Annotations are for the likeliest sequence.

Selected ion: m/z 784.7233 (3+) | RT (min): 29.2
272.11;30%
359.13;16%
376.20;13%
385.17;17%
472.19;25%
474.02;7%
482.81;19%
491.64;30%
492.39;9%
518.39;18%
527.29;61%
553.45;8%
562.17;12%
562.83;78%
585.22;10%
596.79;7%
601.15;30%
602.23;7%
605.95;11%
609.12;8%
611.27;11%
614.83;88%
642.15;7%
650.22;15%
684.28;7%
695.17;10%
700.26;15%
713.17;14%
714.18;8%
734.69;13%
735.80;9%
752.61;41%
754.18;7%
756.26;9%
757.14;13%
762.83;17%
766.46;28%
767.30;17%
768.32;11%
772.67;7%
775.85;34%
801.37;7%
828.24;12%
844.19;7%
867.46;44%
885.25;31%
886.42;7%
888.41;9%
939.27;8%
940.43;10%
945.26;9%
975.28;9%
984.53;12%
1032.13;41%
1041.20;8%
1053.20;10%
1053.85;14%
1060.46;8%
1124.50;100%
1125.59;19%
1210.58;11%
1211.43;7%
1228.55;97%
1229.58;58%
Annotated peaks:
272.11: y2 +PR
385.17: y3 +L
472.19: y4 +S
601.15: y5 +E
700.26: y6 +V
801.37: y7 +T
888.41: y8 +S
1060.46: y10 +DG
1228.55: y12 +PA
614.83: y12²⁺
650.22: y13²⁺ +A
734.69: y15²⁺ +PA
762.83: y16²⁺ +G
359.13: b1 +[TMT6plex]-E
585.22: b3 +PE
713.17: b4 +Q
828.24: b5 +D
885.25: b6 +G
527.29: b8²⁺ +PA
1124.50: b9 +A
562.83: b9²⁺
611.27: b10²⁺ +P
984.53: b18²⁺
1041.20: b19²⁺ +L
867.46: b16-H2O²⁺
1032.13: b19-H2O²⁺
714.18: b4 13C
886.42: b6 13C
1125.59: b9 13C
1229.58: y12 13C
Best match: [TMT6plex]-EPEQDGPAAPADGSTVESLPR (almost certain)
Formula: C96[13C]4H159N26[15N]O38; Monoisotopic mass: 2351.1444 Da; Precursor error: +1.6 ppm; Bonds covered: 16 of 20; Organism: Homo sapiens; Neutral mass: 2351.148 Da

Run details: The sample is from Homo sapiens. Conditions of this sample: material: cells (streptavidin-enriched proximity-labeled proteins); genotype: doxycycline-inducible AT1R-APEX overexpression; extract: biotin-streptavidin enrichment; method: TMT multiplexed labeling, Orbitrap. Digestion of the proteins employed trypsin. The fragmentation method was CID. Fragment m/z values are accurate only to about 0.5.